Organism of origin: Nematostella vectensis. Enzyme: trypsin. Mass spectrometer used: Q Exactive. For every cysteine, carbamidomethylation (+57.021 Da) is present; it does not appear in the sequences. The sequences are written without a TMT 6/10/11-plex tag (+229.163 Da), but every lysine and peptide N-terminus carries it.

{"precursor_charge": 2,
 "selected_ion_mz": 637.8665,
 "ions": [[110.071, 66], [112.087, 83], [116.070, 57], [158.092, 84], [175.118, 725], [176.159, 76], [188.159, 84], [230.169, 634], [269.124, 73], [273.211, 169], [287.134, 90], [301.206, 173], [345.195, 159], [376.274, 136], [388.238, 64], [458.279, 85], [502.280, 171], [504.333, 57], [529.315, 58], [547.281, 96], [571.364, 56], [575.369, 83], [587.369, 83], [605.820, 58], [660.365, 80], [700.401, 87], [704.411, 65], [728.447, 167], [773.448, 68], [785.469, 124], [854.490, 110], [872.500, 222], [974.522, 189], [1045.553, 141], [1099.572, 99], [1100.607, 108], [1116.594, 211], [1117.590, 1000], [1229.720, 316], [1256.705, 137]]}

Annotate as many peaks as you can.
Imm-R-NH3 = 112.087; y1-NH3 = 158.092; y1 = 175.118; tag ion = 230.169; a1 = 273.211; y2-NH3 = 287.134; b1 = 301.206; b2 = 388.238; b3 = 502.280; y5 = 547.281; y6 = 660.365; b5 = 728.447; y7 = 773.448; b6 = 785.469; b7-H2O = 854.490; b7 = 872.500; y9 = 974.522; b9 = 1100.607

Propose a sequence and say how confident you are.
ASNLLGSVER 99%